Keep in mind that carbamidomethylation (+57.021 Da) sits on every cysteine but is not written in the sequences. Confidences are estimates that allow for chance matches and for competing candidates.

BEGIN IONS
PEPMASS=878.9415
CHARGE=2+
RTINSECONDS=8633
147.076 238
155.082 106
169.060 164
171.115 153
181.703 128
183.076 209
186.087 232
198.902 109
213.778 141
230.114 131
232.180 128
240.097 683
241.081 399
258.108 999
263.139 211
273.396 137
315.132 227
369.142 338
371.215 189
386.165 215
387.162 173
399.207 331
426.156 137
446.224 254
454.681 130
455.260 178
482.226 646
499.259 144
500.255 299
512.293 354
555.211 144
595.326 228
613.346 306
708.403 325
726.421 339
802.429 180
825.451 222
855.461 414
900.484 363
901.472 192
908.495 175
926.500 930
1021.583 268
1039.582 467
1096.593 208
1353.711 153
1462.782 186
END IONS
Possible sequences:
#1 TPMGLLLEALGQEQEAG, 99%
Monoisotopic mass: 1755.8713 Da | Error: -1.6 ppm | Explained intensity: 53% | Protein: PRA1 family protein 2 (PRAF2, O60831) | Specificity: one end was not made by the enzyme | Order not shown by the fragments: T1-L5, Q12-E13, Q14-E15, A16-G17
Peak identities:
147.076	y2
171.115	a2
186.087	internal-GQ
258.108	y3-H2O
315.132	internal-GQE
386.165	y4-H2O
399.207	internal-PMGL
500.255	b5
512.293	internal-PMGLL
595.326	b6-H2O
613.346	b6
708.403	b7-H2O
726.421	b7
855.461	b8
908.495	b9-H2O
926.500	b9
1021.583	b10-H2O
1039.582	b10
1096.593	b11
1353.711	b13

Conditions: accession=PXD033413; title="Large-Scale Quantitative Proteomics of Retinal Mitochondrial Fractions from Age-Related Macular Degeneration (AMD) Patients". The sample was sourced from Homo sapiens. The sample: material: retinal pigment epithelium, organelle-enriched fraction; clinical group: early AMD (Minnesota Grading System stage 2). Digest: trypsin. Analysis was carried out on Orbitrap Fusion Lumos.